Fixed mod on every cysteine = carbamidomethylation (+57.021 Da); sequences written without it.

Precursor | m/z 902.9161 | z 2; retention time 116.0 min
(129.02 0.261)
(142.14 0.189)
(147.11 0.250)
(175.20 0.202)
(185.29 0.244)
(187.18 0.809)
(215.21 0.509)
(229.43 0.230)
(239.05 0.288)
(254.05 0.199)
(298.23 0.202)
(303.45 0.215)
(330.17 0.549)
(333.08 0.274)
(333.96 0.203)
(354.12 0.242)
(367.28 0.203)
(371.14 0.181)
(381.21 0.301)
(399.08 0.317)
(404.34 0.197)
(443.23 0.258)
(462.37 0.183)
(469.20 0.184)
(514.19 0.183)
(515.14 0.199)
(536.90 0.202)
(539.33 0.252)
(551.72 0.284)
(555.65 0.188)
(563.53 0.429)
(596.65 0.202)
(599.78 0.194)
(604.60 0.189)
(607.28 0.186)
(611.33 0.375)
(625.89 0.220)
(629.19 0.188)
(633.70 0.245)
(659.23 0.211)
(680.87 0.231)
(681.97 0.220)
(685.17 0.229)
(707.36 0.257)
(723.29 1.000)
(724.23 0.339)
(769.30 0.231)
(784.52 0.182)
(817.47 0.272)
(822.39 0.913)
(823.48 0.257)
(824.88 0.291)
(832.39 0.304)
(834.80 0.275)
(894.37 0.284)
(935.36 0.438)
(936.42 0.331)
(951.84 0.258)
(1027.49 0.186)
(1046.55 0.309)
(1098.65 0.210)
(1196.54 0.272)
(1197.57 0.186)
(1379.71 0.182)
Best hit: ITIDS[+79.9663]PYLVCTEGEK (confidence 0.99)
Molecular formula: C75H122N17O30PS
Calculated mass: 1803.8002 Da
Backbone bonds with an ion: 10 of 14
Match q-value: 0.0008
From protein: Ribosome assembly factor MRT4 (MRT4, P33201)
Observed mass: 1803.818 Da
Residues whose order the peaks leave open: I1-T2, I3-D4, S5-P6, G13-E14
Fragment assignments:
ion	m/z
y1	147.11
y3	333.08
y4	462.37
y5	563.53
y6	723.29
y7	822.39
y8	935.36
y9	1098.65
b2	215.21
b4	443.23
b6	707.36
y1-H2O	129.02
y12-H3PO4	1379.71
a2	187.18
y6 13C	724.23
y7 13C	823.48
y8 13C	936.42

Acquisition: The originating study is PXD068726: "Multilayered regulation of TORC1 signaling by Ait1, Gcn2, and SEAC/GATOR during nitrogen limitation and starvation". Derived from Saccharomyces cerevisiae. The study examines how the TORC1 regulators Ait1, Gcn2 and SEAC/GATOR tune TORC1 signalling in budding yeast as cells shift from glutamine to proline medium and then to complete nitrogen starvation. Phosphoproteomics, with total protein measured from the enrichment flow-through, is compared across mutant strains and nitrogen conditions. The peptides come from proteins digested with trypsin. Run on Orbitrap Fusion Lumos. Expect fragment mass errors of up to 0.5 m/z.